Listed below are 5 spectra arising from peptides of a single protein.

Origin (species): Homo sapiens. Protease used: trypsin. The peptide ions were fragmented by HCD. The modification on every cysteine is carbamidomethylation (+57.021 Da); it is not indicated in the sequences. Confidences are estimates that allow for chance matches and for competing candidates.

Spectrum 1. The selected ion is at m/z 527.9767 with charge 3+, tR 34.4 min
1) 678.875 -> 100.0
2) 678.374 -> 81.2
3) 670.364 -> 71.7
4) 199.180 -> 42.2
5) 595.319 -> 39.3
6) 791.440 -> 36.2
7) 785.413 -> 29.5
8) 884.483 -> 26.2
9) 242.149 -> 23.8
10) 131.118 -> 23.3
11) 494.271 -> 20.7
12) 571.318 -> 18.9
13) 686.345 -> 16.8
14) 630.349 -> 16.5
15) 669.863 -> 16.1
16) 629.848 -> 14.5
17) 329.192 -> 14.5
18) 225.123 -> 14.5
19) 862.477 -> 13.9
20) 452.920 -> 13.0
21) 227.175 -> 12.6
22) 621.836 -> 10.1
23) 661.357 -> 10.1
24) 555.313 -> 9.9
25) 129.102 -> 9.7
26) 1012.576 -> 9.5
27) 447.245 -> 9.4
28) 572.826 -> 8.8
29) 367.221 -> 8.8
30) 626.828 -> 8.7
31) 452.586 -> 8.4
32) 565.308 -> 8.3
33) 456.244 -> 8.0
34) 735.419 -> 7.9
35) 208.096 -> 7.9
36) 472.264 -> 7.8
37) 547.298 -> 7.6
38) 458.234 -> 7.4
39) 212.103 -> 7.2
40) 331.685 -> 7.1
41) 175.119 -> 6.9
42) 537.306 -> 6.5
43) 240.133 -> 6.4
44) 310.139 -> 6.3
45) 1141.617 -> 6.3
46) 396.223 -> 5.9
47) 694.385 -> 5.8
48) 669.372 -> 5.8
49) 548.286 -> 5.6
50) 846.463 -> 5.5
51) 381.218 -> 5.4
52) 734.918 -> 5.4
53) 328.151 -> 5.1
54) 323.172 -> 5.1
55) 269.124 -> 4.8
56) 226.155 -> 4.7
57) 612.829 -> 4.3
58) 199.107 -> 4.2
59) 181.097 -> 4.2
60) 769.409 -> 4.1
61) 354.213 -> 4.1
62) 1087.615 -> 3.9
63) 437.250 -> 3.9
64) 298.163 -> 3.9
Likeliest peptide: ILPNGPKAPVTGYVR
Estimated probability: 99%
Alternative assignments: none close
Fragment ions: {"678.875": "y13^2+ iso1", "678.374": "y13^2+", "199.180": "a2", "595.319": "y5", "791.440": "y7", "494.271": "y4", "630.349": "y12^2+ iso1", "669.863": "y13-NH3^2+", "629.848": "y12^2+", "862.477": "y8", "452.920": "y13^3+ iso1", "227.175": "b2", "572.826": "y11^2+", "452.586": "y13^3+", "565.308": "PNGPKA internal", "735.419": "y14^2+ iso1", "175.119": "y1", "396.223": "y7^2+", "694.385": "y6", "669.372": "y13-H2O^2+", "734.918": "y14^2+", "269.124": "PNG internal", "354.213": "GPKA internal", "1087.615": "y10", "437.250": "y3", "298.163": "y5^2+"}

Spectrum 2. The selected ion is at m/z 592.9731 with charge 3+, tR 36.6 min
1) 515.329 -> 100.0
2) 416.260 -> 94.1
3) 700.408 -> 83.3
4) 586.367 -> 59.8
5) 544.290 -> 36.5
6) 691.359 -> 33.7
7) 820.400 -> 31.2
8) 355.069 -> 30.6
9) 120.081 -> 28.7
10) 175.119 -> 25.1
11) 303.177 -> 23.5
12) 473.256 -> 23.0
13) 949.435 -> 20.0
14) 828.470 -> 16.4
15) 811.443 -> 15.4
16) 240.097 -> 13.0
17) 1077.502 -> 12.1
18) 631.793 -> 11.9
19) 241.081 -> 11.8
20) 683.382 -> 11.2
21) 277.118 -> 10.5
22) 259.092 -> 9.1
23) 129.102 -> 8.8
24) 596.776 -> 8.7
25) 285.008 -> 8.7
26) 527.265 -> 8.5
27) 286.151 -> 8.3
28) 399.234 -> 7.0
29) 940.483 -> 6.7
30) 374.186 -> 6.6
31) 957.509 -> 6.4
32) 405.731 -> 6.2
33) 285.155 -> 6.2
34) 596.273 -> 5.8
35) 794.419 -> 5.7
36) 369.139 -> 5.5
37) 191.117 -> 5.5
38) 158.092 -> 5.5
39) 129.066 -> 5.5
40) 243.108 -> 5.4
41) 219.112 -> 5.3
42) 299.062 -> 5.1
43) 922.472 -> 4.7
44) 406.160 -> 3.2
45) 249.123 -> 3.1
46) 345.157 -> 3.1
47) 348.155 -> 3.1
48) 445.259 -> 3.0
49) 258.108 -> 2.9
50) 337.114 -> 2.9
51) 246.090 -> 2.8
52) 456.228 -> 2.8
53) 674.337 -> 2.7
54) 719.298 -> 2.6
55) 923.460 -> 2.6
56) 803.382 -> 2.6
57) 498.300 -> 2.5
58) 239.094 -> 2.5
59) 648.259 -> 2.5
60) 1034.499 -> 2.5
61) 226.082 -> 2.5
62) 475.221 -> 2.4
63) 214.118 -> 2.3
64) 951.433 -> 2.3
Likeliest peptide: KMNVAFEEQNAVLQR
Estimated probability: 99%
Alternative assignments: none close
Fragment ions: {"515.329": "y4", "416.260": "y3", "700.408": "y6", "586.367": "y5", "544.290": "b5", "691.359": "b6", "820.400": "b7", "120.081": "imm. F", "175.119": "y1", "303.177": "y2", "473.256": "b4", "949.435": "b8", "828.470": "y7", "811.443": "y7-NH3", "240.097": "EQ-H2O internal", "1077.502": "b9", "631.793": "b11^2+", "241.081": "EE-H2O internal", "683.382": "y6-NH3", "277.118": "FE internal", "259.092": "EE internal", "527.265": "b5-NH3", "286.151": "y2-NH3", "399.234": "y3-NH3", "940.483": "y8-NH3", "374.186": "b3", "957.509": "y8", "285.155": "NVA internal", "596.273": "b10^2+", "191.117": "AF-CO internal", "158.092": "y1-NH3", "243.108": "QN internal", "219.112": "AF internal", "406.160": "FEE internal", "249.123": "FE-CO internal", "345.157": "MNV internal", "348.155": "AFE internal", "445.259": "a4", "258.108": "EQ internal", "246.090": "MN internal", "456.228": "b4-NH3", "674.337": "b6-NH3", "803.382": "b7-NH3", "498.300": "y4-NH3", "475.221": "b8^2+", "214.118": "NV internal"}

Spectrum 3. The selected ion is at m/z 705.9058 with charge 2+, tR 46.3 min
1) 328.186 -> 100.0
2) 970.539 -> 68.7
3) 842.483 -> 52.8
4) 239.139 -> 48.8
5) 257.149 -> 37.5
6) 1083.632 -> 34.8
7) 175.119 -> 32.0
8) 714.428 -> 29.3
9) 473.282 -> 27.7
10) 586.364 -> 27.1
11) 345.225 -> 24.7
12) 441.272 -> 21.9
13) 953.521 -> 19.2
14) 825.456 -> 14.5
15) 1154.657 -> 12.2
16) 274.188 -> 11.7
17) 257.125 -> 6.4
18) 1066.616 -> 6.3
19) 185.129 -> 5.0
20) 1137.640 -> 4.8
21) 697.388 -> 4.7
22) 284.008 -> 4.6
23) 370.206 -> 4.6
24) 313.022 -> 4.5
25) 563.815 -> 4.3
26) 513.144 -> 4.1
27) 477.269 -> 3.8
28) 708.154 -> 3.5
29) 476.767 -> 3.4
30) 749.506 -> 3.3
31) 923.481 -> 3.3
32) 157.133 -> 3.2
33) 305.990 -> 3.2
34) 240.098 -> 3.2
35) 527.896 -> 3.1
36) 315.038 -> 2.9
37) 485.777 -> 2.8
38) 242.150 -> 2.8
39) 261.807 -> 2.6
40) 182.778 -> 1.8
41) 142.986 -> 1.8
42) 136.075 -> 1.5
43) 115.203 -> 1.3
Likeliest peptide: [Acetyl]-TLALQQQLQAVR
Estimated probability: 99%
Alternative assignments: none close
Fragment ions: {"328.186": "b3", "970.539": "y8", "842.483": "y7", "239.139": "b2-H2O", "257.149": "b2", "1083.632": "y9", "175.119": "y1", "714.428": "y6", "473.282": "y4", "586.364": "y5", "345.225": "y3", "441.272": "b4", "953.521": "y8-NH3", "825.456": "b7", "1154.657": "y10", "274.188": "y2", "257.125": "QQ internal", "1066.616": "y9-NH3", "185.129": "LA internal", "1137.640": "b10", "697.388": "b6", "370.206": "LQQ internal", "477.269": "y8-NH3^2+", "157.133": "LA-CO internal", "485.777": "y8^2+", "242.150": "LQ internal"}

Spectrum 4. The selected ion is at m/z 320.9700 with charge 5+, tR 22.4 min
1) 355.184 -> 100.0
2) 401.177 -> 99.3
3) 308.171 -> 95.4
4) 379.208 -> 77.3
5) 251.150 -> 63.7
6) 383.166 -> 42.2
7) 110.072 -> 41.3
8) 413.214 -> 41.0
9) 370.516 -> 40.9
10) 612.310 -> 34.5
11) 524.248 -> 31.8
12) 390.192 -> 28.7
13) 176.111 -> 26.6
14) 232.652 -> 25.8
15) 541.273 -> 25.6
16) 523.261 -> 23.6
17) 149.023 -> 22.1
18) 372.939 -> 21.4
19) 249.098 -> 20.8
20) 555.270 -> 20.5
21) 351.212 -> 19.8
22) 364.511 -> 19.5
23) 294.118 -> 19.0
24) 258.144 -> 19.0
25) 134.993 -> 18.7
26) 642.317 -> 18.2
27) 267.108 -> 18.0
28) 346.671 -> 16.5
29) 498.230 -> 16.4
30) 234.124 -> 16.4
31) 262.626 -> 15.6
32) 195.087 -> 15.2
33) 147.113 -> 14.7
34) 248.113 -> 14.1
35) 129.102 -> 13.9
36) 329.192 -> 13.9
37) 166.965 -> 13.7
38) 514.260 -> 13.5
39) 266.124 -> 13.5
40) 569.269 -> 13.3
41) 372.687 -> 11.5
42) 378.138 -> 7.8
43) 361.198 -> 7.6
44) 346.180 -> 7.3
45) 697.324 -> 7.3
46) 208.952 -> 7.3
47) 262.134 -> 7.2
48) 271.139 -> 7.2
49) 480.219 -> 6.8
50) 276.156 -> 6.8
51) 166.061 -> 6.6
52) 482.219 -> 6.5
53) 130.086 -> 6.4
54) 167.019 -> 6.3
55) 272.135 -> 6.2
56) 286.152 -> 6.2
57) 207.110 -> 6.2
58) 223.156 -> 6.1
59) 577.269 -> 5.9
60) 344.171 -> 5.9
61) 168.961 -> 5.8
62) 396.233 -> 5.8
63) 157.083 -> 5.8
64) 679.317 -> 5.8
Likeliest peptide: LHGAIERDPAQHEK
Estimated probability: 99%
Alternative assignments: none close
Fragment ions: {"355.184": "y6^2+", "401.177": "ERD internal", "308.171": "b3", "379.208": "b4", "251.150": "b2", "383.166": "ERD-H2O internal", "110.072": "imm. H", "413.214": "y3", "370.516": "y9^3+", "612.310": "y5", "524.248": "y4-NH3", "541.273": "y4", "523.261": "y4-H2O", "249.098": "HE-H2O internal", "555.270": "y9^2+", "351.212": "a4", "258.144": "y2-H2O", "267.108": "HE internal", "346.671": "y6-NH3^2+", "498.230": "ERDP internal", "262.626": "y4-NH3^2+", "195.087": "HG internal", "147.113": "y1", "129.102": "y1-H2O", "514.260": "IERD internal", "266.124": "QH internal", "361.198": "b4-H2O", "346.180": "y6-H2O^2+", "262.134": "y4-H2O^2+", "271.139": "y4^2+", "276.156": "y2", "130.086": "y1-NH3", "272.135": "RD internal", "286.152": "ER internal", "207.110": "y3^2+", "223.156": "a2"}

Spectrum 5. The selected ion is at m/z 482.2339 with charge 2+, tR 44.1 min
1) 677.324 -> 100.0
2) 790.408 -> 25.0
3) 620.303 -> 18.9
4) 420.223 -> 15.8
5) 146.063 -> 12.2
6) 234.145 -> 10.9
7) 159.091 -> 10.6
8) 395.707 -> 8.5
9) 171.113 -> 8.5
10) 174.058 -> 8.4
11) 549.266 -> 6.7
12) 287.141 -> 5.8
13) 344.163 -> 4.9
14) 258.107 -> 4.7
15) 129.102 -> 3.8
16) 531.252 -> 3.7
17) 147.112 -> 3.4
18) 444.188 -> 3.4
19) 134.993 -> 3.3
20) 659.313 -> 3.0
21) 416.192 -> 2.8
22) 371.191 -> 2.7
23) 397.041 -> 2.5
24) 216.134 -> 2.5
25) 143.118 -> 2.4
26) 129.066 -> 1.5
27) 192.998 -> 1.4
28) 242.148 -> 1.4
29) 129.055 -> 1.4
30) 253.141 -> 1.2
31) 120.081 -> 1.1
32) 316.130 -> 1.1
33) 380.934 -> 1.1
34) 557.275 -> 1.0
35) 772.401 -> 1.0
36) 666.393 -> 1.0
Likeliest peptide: [Acetyl]-MLGAEWSK
Estimated probability: 99%
Alternative assignments: none close
Fragment ions: {"677.324": "y6", "790.408": "y7", "620.303": "y5", "420.223": "y3", "146.063": "a1", "234.145": "y2", "159.091": "imm. W", "395.707": "y7^2+", "171.113": "LG internal", "174.058": "b1", "549.266": "y4", "287.141": "b2", "344.163": "b3", "258.107": "GAE internal", "129.102": "y1-H2O", "531.252": "y4-H2O", "147.112": "y1", "444.188": "GAEW internal", "659.313": "y6-H2O", "371.191": "LGAE internal", "216.134": "y2-H2O", "143.118": "LG-CO internal", "129.066": "GA internal", "242.148": "LGA internal", "316.130": "EW internal", "772.401": "y7-H2O"}

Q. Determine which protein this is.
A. SWI/SNF-related matrix-associated actin-dependent regulator of chromatin subfamily E member 1-related (HMG20B, Q9P0W2).

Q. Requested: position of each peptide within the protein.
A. ILPNGPKAPVTGYVR (65-79), MLGAEWSK (103-110), KMNVAFEEQNAVLQR (208-222), TLALQQQLQAVR (245-256), LHGAIERDPAQHEK (287-300).

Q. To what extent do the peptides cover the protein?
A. Sequence coverage is 20% (64 of 317 residues).